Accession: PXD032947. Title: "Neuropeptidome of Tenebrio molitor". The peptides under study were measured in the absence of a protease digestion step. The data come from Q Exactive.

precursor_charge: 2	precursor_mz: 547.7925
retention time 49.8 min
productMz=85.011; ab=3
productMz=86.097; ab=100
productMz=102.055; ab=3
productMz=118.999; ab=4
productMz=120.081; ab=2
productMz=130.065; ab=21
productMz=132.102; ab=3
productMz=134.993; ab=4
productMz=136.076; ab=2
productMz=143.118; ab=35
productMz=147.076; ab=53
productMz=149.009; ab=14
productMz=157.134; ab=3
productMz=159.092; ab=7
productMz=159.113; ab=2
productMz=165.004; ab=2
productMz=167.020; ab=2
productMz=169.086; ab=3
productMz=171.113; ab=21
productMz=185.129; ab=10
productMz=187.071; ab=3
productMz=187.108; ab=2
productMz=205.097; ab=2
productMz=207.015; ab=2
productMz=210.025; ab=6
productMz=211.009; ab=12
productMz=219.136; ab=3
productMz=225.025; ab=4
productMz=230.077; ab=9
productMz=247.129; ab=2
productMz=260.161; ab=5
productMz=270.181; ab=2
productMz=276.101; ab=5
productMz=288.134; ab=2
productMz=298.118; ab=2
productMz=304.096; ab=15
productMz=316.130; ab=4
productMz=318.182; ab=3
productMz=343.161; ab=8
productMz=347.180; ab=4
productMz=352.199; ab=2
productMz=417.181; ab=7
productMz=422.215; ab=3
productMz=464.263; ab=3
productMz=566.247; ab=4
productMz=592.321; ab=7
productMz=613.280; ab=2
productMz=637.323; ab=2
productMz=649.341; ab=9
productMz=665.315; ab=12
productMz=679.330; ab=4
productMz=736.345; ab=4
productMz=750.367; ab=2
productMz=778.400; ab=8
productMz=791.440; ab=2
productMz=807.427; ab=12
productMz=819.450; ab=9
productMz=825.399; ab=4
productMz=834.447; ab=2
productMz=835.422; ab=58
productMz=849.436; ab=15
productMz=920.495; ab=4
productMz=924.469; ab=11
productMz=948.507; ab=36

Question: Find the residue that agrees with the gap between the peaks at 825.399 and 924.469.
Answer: That is a gap of 99.070, so it matches valine (V) (residue mass 99.068).

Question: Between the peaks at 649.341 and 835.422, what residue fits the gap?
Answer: They sit 186.081 apart, and that matches tryptophan (W) (residue mass 186.079).

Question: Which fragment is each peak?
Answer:
y2 +AG: 147.08
y3 +L: 260.16
y8: 825.40
y9 +V: 924.47
b2 +AV: 171.11
b3 +V: 270.18
b5 +GH: 464.26
b6 +Q: 592.32
b7 +G: 649.34
b8 +W: 835.42
b9 +L: 948.51
a2: 143.12
a8: 807.43
internal-LA-28: 157.13
internal-LA: 185.13
internal-VGHQ: 422.22
immonium L/I: 86.10
immonium W: 159.09

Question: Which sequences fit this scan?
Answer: AVVGHQGWLAG (confidence 0.99)

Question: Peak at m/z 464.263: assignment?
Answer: m/z 464.263 is assigned as b5, that is, the first 5 residues (AVVGH), charge 1+.

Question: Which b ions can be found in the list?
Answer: b2, b3, b5, b6, b7, b8 and b9.

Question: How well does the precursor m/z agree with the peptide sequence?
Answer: A theoretical m/z of 547.7907 puts the error at +3.3 ppm.